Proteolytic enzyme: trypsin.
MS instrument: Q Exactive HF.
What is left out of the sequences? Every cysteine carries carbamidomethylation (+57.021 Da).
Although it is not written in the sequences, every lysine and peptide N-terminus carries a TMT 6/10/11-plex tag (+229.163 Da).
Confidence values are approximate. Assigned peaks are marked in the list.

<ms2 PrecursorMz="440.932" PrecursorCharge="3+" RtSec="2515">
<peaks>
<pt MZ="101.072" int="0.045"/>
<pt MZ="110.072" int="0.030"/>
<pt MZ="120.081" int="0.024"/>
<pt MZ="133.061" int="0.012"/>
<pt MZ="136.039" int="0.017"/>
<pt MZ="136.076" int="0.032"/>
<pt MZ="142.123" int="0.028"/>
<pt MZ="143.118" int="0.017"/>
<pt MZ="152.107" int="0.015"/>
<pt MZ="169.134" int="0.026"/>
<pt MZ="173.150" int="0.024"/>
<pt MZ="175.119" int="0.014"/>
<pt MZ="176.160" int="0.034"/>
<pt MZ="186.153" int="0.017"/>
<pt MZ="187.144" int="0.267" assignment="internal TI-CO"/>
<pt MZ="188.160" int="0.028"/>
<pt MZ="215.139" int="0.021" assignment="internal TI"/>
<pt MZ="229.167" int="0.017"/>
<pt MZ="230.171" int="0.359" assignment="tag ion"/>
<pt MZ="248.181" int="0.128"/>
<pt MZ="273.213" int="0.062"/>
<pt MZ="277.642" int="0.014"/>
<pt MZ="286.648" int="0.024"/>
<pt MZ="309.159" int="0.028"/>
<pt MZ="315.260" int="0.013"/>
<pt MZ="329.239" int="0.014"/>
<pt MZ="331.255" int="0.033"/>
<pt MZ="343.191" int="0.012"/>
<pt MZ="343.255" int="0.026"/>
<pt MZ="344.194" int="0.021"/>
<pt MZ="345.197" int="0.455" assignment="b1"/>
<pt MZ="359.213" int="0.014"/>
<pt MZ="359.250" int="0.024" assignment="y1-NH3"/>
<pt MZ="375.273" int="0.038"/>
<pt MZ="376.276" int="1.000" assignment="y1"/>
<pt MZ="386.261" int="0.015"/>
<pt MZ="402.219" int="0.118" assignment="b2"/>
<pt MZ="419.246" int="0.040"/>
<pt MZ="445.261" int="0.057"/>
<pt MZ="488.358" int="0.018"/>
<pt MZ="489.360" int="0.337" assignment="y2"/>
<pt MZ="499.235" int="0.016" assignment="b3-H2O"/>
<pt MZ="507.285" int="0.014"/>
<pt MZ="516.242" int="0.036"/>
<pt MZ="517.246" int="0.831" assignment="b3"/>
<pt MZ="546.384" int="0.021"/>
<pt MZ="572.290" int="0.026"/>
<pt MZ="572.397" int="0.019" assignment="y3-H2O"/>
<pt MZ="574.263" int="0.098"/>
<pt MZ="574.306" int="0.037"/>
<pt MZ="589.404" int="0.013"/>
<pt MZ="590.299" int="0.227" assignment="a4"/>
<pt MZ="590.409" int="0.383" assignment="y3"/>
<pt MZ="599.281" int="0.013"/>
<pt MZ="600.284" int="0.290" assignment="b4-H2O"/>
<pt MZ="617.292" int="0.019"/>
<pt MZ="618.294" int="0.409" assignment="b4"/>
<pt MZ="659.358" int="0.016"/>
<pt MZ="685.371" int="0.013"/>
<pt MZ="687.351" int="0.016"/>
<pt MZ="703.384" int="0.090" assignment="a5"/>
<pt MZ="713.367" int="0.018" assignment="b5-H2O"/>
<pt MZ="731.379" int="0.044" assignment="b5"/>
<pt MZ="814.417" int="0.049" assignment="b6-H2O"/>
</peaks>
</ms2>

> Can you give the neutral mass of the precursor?
From (m/z − 1.00728) × 3 we get 1319.774 Da.

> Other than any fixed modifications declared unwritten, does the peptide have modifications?
Modified: yes (deamidation on N1).

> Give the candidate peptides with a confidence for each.
N[+0.9840]GDTITIK
Certainty: 0.99